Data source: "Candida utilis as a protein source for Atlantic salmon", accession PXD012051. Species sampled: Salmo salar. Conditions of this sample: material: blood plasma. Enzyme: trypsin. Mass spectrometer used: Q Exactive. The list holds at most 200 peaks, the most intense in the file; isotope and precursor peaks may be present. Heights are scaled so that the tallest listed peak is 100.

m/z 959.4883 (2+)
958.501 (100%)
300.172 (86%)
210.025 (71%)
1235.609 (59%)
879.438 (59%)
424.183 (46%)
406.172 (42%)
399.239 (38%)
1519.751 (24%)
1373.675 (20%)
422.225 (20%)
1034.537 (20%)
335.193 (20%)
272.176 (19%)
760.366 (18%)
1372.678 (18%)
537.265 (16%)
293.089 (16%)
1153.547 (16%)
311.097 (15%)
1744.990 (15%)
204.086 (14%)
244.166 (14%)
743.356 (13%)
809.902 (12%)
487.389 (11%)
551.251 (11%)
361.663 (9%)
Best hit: IWVFHSNSGLC(+57.02)LDNKK [good, 90%]
Mods: carbamidomethylation on C11
Precursor mass error: +2.8 ppm
Backbone bonds with an ion: 5 of 15
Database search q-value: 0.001
Neutral mass: 1916.962 Da
Peak annotations:
y(9): 1034.537
y(11): 1235.609
y(12): 1372.678
y(13): 1519.751
y(13)++: 760.366
y(14)++: 809.902
b(2): 300.172
b(3): 399.239
a(2): 272.176
y(12) 13C: 1373.675